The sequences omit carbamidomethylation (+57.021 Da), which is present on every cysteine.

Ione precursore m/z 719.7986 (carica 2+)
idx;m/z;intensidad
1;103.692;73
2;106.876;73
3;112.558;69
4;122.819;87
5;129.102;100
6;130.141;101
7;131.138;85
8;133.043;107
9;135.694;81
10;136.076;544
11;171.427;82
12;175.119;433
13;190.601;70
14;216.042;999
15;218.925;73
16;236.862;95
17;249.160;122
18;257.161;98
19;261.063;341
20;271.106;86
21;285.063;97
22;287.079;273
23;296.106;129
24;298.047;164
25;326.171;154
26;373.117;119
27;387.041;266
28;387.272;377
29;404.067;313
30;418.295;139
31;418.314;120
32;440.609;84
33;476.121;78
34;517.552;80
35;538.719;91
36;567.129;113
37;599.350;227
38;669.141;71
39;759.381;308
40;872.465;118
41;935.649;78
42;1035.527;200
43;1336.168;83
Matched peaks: 175.119 = y1, 387.272 = y3, 599.350 = y5, 759.381 = y6, 872.465 = y7, 1035.527 = y8, 404.067 = b2, 567.129 = b3, 257.161 = y2-NH3, 216.042 = a1, 326.171 = internal-PDI, 373.117 = internal-CPD, 133.043 = imm. C(cam), 136.076 = imm. Y
Rank 1: Y[Phospho]CYICPDIVR - 99%
Mods: phosphorylation on Y1
Chemical formula: C60H92N15O20PS2
Calculated mass: 1437.5822 Da
Mass error: +0.3 ppm
Explained intensity: 56%
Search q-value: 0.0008
Source protein: Actin-related protein 3B (Actr3b, Q641P0)
Position in protein: 231-240
Organism: Mus musculus
Neutral mass: 1437.583 Da
Residues the ladder does not order: Y1-C2, P6-D7, I8-V9

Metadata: Organism(s): Mus musculus. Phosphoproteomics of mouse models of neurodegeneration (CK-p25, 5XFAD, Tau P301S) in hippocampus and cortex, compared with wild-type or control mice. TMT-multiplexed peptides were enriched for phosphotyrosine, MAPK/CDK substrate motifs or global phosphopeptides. Recorded for this sample: method: TMT labelled, phosphopeptide enrichment, LC-MS/MS; extract: phosphotyrosine enrichment. Protein digestion was performed with trypsin. Fragmentation used: HCD.